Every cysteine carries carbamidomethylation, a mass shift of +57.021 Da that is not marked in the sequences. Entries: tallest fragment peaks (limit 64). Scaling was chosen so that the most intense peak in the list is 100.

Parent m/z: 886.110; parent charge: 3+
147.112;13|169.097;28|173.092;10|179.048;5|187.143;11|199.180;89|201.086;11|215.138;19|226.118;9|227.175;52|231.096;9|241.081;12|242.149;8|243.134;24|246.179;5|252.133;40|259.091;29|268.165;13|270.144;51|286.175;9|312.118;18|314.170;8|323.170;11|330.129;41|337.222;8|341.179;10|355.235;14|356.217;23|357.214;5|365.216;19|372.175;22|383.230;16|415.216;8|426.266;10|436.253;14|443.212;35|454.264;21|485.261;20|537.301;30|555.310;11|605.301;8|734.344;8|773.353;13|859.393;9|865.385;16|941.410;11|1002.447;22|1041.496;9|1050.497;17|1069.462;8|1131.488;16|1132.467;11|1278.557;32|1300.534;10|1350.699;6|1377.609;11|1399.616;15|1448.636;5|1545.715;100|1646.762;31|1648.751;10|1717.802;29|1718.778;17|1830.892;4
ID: IIEEAPATIATPAVFEHMEQCAVK at M+1 - very likely
Modified residues: only the fixed ones
Share of listed intensity explained: 80%
Bonds covered: 17 of 23
Precursor neutral mass: 2655.308 Da (M+1 peak)
Stretches of unproven order: P6-T8, P12-A13, Q20-A22
Interpreted peaks: 147.112 y1; 169.097 int. AP; 173.092 int. AT; 187.143 int. TI-CO; 199.180 a2; 201.086 int. EA; 215.138 int. TI; 227.175 b2; 231.096 int. EE-CO; 241.081 int. EE-H2O; 243.134 int. IE; 246.179 y2; 252.133 int. PAT-H2O; 259.091 int. EE; 268.165 int. PAV; 270.144 int. PAT; 286.175 int. ATI; 312.118 int. EEA-H2O; 330.129 int. EEA; 341.179 int. APAT; 356.217 b3; 357.214 int. ATIA; 372.175 int. IEE; 383.230 int. PATI; 443.212 int. IEEA; 454.264 int. PATIA; 485.261 b4; 555.310 int. PATIAT; 605.301 y5; 734.344 y6; 773.353 y13 2+; 859.393 y15 2+; 865.385 y7; 1002.447 y8; 1041.496 y19-H2O 2+; 1050.497 y19 2+; 1131.488 y9; 1278.557 y10; 1377.609 y11; 1545.715 y13; 1646.762 y14; 1717.802 y15; 1830.892 y16

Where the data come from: Material from Homo sapiens was analysed. Conditions of this sample: material: primary meningeal cells; extract: tryptic digest, total proteome. For digestion, trypsin was used. The peptides were measured on Q Exactive HF.